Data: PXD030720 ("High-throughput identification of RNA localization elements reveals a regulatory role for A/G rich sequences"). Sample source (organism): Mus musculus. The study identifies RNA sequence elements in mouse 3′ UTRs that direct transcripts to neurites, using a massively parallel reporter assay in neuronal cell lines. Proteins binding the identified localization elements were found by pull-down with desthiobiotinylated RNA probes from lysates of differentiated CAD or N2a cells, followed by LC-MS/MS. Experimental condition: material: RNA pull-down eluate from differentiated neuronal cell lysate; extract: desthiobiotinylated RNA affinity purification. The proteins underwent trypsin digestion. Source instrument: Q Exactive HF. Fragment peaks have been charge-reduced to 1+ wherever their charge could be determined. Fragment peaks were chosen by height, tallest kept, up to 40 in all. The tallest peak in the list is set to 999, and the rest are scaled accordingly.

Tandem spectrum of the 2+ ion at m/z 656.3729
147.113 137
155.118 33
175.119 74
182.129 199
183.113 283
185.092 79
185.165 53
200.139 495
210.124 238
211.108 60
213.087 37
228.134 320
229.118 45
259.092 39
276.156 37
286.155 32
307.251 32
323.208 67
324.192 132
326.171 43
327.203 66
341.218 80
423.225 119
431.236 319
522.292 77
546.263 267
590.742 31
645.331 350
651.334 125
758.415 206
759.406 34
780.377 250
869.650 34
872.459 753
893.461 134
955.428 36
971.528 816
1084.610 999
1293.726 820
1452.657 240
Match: QVIVNLVDQAGR
Confidence: 0.99
Other contenders: -
Mass error: +0.5 ppm
Cleavages seen: 8 of 11
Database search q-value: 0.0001
Precursor neutral mass: 1310.731 Da
Fragment ions: {"175.119": "y1", "200.139": "a2", "210.124": "b2-H2O", "211.108": "b2-NH3", "228.134": "b2", "323.208": "b3-H2O", "324.192": "b3-NH3", "327.203": "IVN internal", "341.218": "b3", "431.236": "y4", "546.263": "y5", "645.331": "y6", "758.415": "y7", "872.459": "y8", "971.528": "y9", "1084.610": "y10"}